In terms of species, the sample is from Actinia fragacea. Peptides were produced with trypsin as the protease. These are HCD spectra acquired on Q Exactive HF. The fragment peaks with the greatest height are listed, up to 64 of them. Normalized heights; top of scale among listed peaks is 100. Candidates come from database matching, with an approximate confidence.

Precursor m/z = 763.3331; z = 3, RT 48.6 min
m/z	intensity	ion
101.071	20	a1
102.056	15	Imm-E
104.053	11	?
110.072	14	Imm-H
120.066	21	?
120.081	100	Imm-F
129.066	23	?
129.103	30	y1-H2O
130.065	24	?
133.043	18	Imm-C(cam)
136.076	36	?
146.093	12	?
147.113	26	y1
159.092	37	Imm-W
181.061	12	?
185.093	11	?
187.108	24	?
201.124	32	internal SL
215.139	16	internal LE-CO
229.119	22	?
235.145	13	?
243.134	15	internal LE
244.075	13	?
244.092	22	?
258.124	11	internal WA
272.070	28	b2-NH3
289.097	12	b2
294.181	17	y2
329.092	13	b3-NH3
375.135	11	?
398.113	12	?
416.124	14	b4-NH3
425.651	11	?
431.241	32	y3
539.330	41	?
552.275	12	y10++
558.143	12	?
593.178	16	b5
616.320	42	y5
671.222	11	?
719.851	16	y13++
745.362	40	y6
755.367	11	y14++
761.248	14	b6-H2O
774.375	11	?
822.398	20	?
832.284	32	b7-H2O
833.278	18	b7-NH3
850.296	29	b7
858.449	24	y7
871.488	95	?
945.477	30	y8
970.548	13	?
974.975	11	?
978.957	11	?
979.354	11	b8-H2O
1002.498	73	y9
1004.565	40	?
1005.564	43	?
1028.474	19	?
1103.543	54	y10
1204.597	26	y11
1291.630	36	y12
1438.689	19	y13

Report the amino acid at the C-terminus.
Lysine, symbol K.

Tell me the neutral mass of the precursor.
2286.977 Da. Working: subtract the proton mass 1.00728 from the m/z, then multiply by 3.

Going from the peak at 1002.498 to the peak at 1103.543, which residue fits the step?
With a residue mass of 101.048, threonine (T) matches the gap of 101.045.

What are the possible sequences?
QC(cam)GSC(cam)WAFSTTGSLEGQHFK - 0.99

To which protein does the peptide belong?
Cathepsin L1-like (LOC116295158, A0A6P8I1L2, Actinia tenebrosa), residues 135 to 154 (shared; other genes: 1).